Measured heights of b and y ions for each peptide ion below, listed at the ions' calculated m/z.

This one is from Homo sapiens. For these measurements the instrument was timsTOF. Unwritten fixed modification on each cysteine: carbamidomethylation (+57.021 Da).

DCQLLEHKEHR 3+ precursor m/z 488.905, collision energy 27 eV
276.0649 52 b2
312.1779 36 y2
353.6908 45 y5^2
418.2121 4 y6^2
441.2205 31 y3
474.7541 43 y7^2
517.2075 13 b4
531.2961 68 y8^2
569.3154 22 y4
595.3254 100 y9^2
675.3408 55 y10^2
706.3743 30 y5
835.4169 11 y6
948.5010 25 y7

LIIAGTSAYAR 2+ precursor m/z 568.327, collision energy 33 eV
227.1754 7 b2
246.1561 3 y2
340.2595 8 b3
409.2194 5 y3
411.2966 9 b4
468.3181 3 b5
480.2565 11 y4
567.2885 19 y5
668.3362 16 y6
725.3577 100 y7
796.3948 88 y8
909.4789 93 y9
961.5353 2 b10
1022.5629 7 y10

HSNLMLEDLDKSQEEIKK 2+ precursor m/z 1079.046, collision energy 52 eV
225.0982 100 b2
339.1411 46 b3
452.2252 34 b4
583.2657 32 b5
696.3497 65 b6
825.3923 26 b7
1053.5033 21 b9

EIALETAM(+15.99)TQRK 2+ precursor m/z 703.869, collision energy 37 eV
243.1339 29 b2
314.1711 42 b3
657.3454 47 b6
851.4404 55 y7
980.4830 51 y8
1093.5670 88 y9
1164.6041 100 y10

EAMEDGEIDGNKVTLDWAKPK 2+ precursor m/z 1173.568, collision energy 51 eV
372.2605 100 y3
629.3770 92 y5
633.2184 80 b6
762.2610 41 b7
875.3452 75 b8
958.5356 81 y8
990.3721 59 b9
1057.6040 61 y9
1356.7634 51 y12

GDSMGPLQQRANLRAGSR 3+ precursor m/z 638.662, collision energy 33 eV
546.3107 50 y5
571.2746 41 b11^2
773.4377 37 y7
786.3451 100 b8
798.4072 51 b15^2
826.9179 81 b16^2
914.4036 81 b9
1000.5759 77 y9
1128.6345 45 y10
1141.5419 18 b11

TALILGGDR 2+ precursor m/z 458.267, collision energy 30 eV
286.1761 28 b3
399.2602 21 b4
404.1888 21 y4
517.2729 100 y5
630.3569 34 y6
743.4410 37 y7
814.4781 32 y8

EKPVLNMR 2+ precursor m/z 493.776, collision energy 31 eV
355.1976 11 b3
420.2024 25 y3
533.2864 33 y4
632.3549 38 y5
729.4076 100 y6